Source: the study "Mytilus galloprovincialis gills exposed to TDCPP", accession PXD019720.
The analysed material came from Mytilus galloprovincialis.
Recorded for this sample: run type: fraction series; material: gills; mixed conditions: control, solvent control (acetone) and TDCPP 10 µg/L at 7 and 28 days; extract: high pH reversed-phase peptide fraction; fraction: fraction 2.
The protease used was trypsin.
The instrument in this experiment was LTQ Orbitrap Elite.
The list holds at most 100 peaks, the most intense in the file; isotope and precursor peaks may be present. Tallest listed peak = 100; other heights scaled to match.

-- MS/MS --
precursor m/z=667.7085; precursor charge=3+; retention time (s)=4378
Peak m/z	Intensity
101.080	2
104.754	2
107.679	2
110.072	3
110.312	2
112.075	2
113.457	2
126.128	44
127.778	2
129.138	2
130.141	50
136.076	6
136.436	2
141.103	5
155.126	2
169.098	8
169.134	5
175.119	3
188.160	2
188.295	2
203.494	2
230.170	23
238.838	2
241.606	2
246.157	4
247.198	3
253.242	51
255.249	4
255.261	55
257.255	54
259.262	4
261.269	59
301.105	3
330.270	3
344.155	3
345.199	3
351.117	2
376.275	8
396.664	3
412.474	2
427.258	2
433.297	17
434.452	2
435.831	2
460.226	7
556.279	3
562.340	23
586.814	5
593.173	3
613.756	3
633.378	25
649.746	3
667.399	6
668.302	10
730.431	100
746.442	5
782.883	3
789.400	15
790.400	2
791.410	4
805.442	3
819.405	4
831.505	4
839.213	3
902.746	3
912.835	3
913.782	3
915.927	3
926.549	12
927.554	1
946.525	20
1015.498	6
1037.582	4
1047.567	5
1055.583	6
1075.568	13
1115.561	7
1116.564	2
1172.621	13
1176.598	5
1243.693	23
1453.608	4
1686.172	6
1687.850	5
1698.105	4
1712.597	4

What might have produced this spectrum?
(tmt)-DK(tmt)EDEPVPAEGK(tmt) [very strong, 99%]

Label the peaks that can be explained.
126.128 (reporter), 129.138 (reporter), 130.141 (reporter), 230.170 (whole tag), 345.199 (b1), 376.275 (y1), 433.297 (y2), 562.340 (y3), 586.814 (b6++), 633.378 (y4), 730.431 (y5), 831.505 (b3), 926.549 (y7), 927.554 (y7 isotope), 946.525 (b4), 1037.582 (y8-H2O), 1047.567 (a5), 1075.568 (b5), 1172.621 (b6)

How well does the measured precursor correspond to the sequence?
The error is +0.1 ppm, given a calculated m/z of 667.7084.

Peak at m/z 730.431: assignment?
mz=730.431; ion=y5; description=the last 5 residues (PAEGK), charge 1+